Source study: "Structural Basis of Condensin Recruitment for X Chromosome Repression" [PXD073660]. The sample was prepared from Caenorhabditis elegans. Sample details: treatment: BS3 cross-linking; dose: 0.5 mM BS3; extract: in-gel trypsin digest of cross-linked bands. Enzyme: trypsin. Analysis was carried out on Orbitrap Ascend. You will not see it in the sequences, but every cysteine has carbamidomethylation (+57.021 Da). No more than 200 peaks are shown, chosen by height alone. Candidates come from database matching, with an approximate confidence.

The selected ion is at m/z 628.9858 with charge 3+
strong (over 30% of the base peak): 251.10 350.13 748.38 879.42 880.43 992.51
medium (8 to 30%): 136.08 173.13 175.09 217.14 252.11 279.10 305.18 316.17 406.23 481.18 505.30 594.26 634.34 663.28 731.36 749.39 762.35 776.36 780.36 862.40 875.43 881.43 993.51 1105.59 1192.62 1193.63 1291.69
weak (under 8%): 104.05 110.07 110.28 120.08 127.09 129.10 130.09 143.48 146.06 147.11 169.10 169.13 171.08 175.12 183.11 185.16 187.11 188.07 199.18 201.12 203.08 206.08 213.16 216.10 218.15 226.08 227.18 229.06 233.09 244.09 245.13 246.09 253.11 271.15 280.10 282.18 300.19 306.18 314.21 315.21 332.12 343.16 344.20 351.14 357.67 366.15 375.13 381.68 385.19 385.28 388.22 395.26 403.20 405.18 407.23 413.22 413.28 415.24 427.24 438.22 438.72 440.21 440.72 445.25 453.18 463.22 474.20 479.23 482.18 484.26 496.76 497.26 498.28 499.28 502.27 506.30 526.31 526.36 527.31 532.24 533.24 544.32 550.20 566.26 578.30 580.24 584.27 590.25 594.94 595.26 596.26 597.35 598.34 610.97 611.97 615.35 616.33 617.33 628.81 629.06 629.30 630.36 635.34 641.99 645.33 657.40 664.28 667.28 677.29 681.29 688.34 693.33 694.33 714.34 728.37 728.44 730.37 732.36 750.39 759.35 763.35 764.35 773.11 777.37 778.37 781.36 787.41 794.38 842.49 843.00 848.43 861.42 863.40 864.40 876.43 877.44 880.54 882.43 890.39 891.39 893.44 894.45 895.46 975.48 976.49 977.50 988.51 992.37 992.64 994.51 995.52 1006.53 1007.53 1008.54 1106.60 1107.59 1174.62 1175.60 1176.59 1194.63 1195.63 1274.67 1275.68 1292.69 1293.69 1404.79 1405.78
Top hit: DYAMIVSLLMNEVTSAK - 0.99
Error: -0.9 ppm
Matched intensity: 83%
Bonds covered: 15 of 16
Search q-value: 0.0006
Measured neutral mass: 1883.936 Da
Order taken from the database: D1-Y2
Assignments:
mz,ion
104.05,immonium M
129.10,y1-H2O
130.09,y1-NH3
136.08,immonium Y
147.11,y1
169.10,int VS-H2O
175.09,int AM-CO
185.16,int IV-CO
187.11,int VS
199.18,int LL-CO
201.12,y2-NH3
203.08,int AM
213.16,int IV
216.10,int NE-CO
217.14,int MI-CO
218.15,y2
226.08,int NE-H2O
227.18,int LL
244.09,int NE
245.13,int MI
246.09,int MN
251.10,a2
252.11,a2 isotope
253.11,a2 2nd isotope
279.10,b2
280.10,b2 isotope
282.18,int IVS-H2O
300.19,int IVS
305.18,y3
306.18,y3 isotope
314.21,int SLL
315.21,int SLL isotope
316.17,int AMI
332.12,b3-H2O
343.16,int NEV
344.20,int MIV
350.13,b3
351.14,b3 isotope
366.15,int YAM
375.13,int MNE
388.22,y4-H2O
406.23,y4
407.23,y4 isotope
413.28,int IVSL
415.24,int AMIV
440.21,y8²⁺
440.72,y8²⁺ isotope
445.25,int SLLM
453.18,a4
474.20,int MNEV
479.23,int YAMI
481.18,b4
482.18,b4 isotope
496.76,y9²⁺
497.26,y9²⁺ isotope
505.30,y5
506.30,y5 isotope
566.26,a5
594.26,b5
595.26,b5 isotope
616.33,y6-H2O
634.34,y6
635.34,y6 isotope
693.33,b6
694.33,b6 isotope
730.37,y7-H2O
731.36,y7-NH3
732.36,y7-NH3 isotope
748.38,y7
749.39,y7 isotope
750.39,y7 2nd isotope
762.35,b7-H2O
763.35,b7-H2O isotope
764.35,b7-H2O 2nd isotope
780.36,b7
781.36,b7 isotope
861.42,y8-H2O
862.40,y8-NH3
863.40,y8-NH3 isotope
864.40,y8-NH3 2nd isotope
875.43,b8-H2O
876.43,b8-H2O isotope
877.44,b8-H2O 2nd isotope
879.42,y8
880.43,y8 isotope
881.43,y8 2nd isotope
882.43,y8 3rd isotope
893.44,b8
894.45,b8 isotope
895.46,b8 2nd isotope
975.48,y9-NH3
976.49,y9-NH3 isotope
977.50,y9-NH3 2nd isotope
988.51,b9-H2O
992.51,y9
993.51,y9 isotope
994.51,y9 2nd isotope
995.52,y9 3rd isotope
1006.53,b9
1007.53,b9 isotope
1008.54,b9 2nd isotope
1105.59,y10
1106.60,y10 isotope
1107.59,y10 2nd isotope
1174.62,y11-H2O
1175.60,y11-NH3
1176.59,y11-NH3 isotope
1192.62,y11
1193.63,y11 isotope
1194.63,y11 2nd isotope
1195.63,y11 3rd isotope
1274.67,y12-NH3
1275.68,y12-NH3 isotope
1291.69,y12
1292.69,y12 isotope
1293.69,y12 2nd isotope
1404.79,y13
1405.78,y13 isotope